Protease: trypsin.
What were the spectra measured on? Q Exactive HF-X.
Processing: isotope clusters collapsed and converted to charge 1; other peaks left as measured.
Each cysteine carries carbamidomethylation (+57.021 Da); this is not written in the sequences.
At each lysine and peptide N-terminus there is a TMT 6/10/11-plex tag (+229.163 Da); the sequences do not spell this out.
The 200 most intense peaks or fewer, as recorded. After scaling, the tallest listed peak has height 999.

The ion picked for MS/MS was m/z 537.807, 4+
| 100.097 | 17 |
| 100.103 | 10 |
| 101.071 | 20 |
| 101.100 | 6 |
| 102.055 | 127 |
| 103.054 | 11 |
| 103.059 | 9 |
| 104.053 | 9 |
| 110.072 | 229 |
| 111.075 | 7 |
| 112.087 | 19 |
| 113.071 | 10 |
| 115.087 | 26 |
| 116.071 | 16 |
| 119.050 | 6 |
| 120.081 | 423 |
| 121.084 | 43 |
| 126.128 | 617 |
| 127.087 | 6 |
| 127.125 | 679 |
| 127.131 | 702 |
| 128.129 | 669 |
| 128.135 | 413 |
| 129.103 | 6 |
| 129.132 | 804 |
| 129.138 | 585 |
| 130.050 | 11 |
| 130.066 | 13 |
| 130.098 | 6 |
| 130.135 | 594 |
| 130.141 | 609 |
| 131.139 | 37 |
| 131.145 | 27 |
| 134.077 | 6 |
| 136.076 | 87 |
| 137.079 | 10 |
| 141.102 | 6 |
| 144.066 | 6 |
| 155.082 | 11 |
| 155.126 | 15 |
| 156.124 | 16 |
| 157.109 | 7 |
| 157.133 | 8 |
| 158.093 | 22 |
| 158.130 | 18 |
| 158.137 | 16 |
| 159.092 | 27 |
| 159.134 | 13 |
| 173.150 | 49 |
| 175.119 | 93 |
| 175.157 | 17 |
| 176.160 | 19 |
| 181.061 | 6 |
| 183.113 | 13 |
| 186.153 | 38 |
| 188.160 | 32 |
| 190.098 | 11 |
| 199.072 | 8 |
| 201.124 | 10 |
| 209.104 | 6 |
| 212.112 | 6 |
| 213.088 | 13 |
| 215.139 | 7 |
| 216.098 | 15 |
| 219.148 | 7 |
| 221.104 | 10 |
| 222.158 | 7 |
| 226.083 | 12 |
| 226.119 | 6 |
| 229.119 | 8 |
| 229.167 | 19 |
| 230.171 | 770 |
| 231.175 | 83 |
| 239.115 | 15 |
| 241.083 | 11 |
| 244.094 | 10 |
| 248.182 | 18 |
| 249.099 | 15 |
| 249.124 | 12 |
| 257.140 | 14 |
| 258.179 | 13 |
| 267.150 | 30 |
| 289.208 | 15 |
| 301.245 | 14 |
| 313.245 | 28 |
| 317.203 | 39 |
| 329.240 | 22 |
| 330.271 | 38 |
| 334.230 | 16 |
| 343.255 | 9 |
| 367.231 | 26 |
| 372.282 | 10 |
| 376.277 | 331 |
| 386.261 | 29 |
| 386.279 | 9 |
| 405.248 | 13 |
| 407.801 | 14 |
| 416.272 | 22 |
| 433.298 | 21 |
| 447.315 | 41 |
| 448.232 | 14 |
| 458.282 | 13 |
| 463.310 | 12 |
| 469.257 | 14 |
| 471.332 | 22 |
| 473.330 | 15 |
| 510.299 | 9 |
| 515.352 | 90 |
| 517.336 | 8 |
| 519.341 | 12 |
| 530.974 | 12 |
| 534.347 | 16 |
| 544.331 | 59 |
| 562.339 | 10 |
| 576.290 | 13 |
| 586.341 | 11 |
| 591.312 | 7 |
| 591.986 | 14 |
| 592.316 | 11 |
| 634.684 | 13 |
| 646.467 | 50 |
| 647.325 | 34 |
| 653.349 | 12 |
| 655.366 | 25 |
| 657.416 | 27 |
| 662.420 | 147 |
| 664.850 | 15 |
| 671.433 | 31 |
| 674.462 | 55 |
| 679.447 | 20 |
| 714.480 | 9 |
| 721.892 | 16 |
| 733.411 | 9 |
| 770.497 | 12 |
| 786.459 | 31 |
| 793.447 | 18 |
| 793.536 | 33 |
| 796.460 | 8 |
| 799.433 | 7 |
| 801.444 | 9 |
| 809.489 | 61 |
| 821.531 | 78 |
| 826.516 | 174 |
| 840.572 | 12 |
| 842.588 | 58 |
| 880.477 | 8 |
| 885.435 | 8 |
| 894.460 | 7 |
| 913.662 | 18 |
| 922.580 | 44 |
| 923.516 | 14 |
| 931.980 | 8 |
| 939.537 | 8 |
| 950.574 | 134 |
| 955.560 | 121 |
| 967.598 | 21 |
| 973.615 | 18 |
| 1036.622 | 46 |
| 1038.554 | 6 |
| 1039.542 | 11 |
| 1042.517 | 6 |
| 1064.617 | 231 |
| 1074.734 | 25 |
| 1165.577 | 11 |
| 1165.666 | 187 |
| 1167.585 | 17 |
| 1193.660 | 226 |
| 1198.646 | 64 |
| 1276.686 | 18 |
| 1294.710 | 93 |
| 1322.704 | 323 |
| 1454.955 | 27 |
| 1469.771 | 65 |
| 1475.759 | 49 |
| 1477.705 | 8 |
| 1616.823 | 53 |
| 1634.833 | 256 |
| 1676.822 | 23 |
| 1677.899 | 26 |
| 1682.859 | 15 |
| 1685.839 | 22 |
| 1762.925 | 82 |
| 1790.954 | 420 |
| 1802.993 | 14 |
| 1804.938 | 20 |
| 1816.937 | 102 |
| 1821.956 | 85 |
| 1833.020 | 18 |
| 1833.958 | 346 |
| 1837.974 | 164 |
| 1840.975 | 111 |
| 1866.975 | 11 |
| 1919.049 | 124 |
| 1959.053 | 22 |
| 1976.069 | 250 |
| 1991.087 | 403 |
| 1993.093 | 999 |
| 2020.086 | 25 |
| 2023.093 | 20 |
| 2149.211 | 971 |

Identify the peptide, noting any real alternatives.
SKFENEEFFRK
Reliability: confident

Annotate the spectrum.
376.28 is y1+, 679.45 is y3+, 826.52 is y4+, 955.56 is y5+, 1198.65 is y7+, 317.20 is b1+, 674.46 is b2+, 821.53 is b3+, 950.57 is b4+, 1064.62 is b5+, 1193.66 is b6+, 1322.70 is b7+, 1469.77 is b8+, 515.35 is y2-NH3+, 258.18 is y2-NH3++, 662.42 is y3-NH3+, 809.49 is y4-NH3+, 405.25 is y4-NH3++, 591.31 is y7-NH3++, 289.21 is a1+, 646.47 is a2+, 793.54 is a3+, 922.58 is a4+, 1036.62 is a5+, 1165.67 is a6+, 1294.71 is a7+, 102.06 is immonium E, 112.09 is immonium R-NH3, 120.08 is immonium F, 230.17 is tag ion, 126.13 is tag reporter, 127.13 is tag reporter, 127.13 is tag reporter, 128.13 is tag reporter, 128.14 is tag reporter, 129.13 is tag reporter, 129.14 is tag reporter, 130.14 is tag reporter, 130.14 is tag reporter, 131.14 is tag reporter, 131.15 is tag reporter, 103.06 is immonium E iso1, 121.08 is immonium F iso1, 231.18 is tag ion iso1